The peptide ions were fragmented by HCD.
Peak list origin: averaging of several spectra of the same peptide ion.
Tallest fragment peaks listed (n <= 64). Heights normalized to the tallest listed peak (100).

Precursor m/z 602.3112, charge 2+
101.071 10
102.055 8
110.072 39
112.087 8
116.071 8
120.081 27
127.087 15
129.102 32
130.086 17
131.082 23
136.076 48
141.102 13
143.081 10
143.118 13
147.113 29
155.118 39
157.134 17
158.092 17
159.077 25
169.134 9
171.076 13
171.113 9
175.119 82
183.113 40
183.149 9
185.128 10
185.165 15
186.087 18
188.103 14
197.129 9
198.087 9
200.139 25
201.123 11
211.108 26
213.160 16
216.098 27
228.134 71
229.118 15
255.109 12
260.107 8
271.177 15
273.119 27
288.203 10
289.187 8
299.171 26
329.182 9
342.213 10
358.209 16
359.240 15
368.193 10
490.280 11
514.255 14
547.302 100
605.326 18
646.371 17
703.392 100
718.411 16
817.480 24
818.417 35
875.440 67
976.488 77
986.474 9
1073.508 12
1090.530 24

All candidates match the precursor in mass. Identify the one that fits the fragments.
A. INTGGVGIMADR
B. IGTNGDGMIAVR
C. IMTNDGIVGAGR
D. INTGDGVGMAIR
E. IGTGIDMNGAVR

Answer: D
b and y ions with a match: 8 for A, 5 for B, 2 for C, 13 for D and 5 for E.

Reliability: 0.99
Peak assignments: R-17 immonium at 112.087; internal TG-28 at 131.082; internal AI-28 at 157.134; y1-17 at 158.092; internal TG at 159.077; y1 at 175.119; internal AI at 185.128; internal NT-28 at 188.103; internal NT-18 at 198.087; a2 at 200.139; b2-17 at 211.108; internal NT at 216.098; b2 at 228.134; internal NTG-18 at 255.109; internal GMA at 260.107; y2-17 at 271.177; internal NTG at 273.119; y2 at 288.203; b3 at 329.182; y3-17 at 342.213; y3 at 359.240; b4-18 at 368.193; y4 at 490.280; y5 at 547.302; y6 at 646.371; y7 at 703.392; y8 at 818.417; y9 at 875.440; y10 at 976.488; y11-17 at 1073.508; y11 at 1090.530